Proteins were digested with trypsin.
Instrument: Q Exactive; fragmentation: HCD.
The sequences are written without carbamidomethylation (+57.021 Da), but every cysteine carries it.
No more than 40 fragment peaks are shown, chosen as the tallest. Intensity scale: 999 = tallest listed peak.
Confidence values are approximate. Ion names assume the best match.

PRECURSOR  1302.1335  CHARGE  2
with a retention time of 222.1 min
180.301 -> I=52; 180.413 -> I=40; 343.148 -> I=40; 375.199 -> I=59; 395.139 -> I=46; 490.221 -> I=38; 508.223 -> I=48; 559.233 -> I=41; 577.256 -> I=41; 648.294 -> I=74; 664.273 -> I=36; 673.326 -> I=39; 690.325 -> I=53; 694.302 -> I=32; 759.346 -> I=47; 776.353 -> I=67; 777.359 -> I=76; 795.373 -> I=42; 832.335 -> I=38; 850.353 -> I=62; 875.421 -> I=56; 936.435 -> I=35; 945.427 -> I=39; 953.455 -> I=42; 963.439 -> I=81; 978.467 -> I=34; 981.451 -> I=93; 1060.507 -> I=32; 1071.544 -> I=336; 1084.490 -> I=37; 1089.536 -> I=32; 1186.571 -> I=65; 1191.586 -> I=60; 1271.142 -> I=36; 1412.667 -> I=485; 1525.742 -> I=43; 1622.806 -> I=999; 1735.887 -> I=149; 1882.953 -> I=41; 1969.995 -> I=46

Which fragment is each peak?
  375.199 y3 +AER
  490.221 y4 +D
  648.294 y6 +SA
  776.353 y7 +Q
  875.421 y8 +V
  1071.544 y10 +PV
  1186.571 y11 +D
  1412.667 y13 +PE
  1525.742 y14 +L
  1622.806 y15 +P
  1735.887 y16 +L
  1882.953 y17 +F
  1969.995 y18 +S
  981.451 b8
  1191.586 b10 +PL
  850.353 b7-H2O
  963.439 b8-H2O
  953.455 a8
  395.139 CSF internal
  508.223 ICSF internal

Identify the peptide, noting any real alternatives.
WSSICSFLPLPEDPVVQSADAER, probability 98%

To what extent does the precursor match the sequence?
The error is +5.8 ppm relative to the theoretical m/z of 1302.1260.

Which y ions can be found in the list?
y3, y4, y6, y7, y8, y10, y11, y13, y14, y15, y16, y17 and y18.

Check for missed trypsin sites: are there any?
No missed cleavages.

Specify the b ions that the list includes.
b8 and b10.